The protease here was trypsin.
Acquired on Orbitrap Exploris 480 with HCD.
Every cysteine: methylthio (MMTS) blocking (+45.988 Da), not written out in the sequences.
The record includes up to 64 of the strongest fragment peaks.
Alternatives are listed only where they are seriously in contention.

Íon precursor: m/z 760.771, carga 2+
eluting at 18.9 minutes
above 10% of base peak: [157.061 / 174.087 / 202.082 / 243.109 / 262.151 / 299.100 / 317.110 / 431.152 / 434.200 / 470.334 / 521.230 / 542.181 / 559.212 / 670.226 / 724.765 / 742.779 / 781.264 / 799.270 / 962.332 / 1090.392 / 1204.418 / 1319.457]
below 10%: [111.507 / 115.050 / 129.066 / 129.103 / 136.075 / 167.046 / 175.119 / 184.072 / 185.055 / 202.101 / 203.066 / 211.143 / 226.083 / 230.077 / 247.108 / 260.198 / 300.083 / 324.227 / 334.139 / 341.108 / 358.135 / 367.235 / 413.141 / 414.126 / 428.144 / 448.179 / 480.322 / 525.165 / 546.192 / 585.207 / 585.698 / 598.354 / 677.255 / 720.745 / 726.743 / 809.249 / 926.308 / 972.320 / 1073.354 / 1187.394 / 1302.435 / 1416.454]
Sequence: NSDNQYECSGDSR
How sure: near certain, 99%
Formula: C56H85N19O27S2
Explained intensity: 69%
Bonds covered: 10 of 12
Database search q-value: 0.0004
Observed mass: 1519.527 Da
Labelled peaks: 136.075 (immonium Y); 174.087 (a(2)); 175.119 (y(1)); 184.072 (b(2)-H2O); 185.055 (b(2)-NH3); 202.082 (b(2)); 203.066 (int(SD)); 230.077 (int(DN)); 243.109 (int(NQ)); 262.151 (y(2)); 299.100 (b(3)-H2O); 300.083 (b(3)-NH3); 317.110 (b(3)); 358.135 (int(DNQ)); 413.141 (b(4)-H2O); 414.126 (b(4)-NH3); 431.152 (b(4)); 434.200 (y(4)); 521.230 (y(5)); 542.181 (b(5)-NH3); 559.212 (b(5)); 670.226 (y(6)); 781.264 (y(7)-H2O); 799.270 (y(7)); 962.332 (y(8)); 1090.392 (y(9)); 1302.435 (y(11)-NH3); 1319.457 (y(11))